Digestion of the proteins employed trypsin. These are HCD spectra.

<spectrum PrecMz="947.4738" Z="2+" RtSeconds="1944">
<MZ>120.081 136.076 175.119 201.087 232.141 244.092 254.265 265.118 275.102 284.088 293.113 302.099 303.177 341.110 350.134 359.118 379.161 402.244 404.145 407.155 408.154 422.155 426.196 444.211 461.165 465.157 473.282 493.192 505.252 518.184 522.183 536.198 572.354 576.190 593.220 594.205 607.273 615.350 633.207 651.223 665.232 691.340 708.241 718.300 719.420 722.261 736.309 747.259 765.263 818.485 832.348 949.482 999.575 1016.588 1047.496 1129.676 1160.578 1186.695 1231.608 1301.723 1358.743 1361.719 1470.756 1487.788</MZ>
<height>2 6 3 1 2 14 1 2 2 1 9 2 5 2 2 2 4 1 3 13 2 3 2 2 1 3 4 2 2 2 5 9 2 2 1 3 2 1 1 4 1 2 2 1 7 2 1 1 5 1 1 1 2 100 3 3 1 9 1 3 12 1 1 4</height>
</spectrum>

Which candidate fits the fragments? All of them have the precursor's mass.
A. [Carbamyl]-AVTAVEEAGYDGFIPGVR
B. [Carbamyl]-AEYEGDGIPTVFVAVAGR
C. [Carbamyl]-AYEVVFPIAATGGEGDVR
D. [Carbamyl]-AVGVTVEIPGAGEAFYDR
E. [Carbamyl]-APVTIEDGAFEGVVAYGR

B, namely [Carbamyl]-AEYEGDGIPTVFVAVAGR.

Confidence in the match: almost certain, 99%
Assignments: 175.119 (y1), 232.141 (y2), 303.177 (y3), 402.244 (y4), 473.282 (y5), 572.354 (y6), 719.420 (y7), 818.485 (y8), 1016.588 (y10), 1129.676 (y11), 1186.695 (y12), 1301.723 (y13), 1358.743 (y14), 1487.788 (y15), 244.092 (b2), 407.155 (b3), 536.198 (b4), 593.220 (b5), 708.241 (b6), 765.263 (b7), 1470.756 (y15-NH3), 518.184 (b4-H2O), 747.259 (b7-H2O), 379.161 (a3), 265.118 (internal EY-CO), 275.102 (internal EY-H2O), 284.088 (internal EGD-H2O), 293.113 (internal EY), 302.099 (internal EGD), 350.134 (internal YEG), 359.118 (internal EGDG), 404.145 (internal EYE-H2O), 422.155 (internal EYE), 615.350 (internal PTVFVA), 120.081 (F immonium), 136.076 (Y immonium)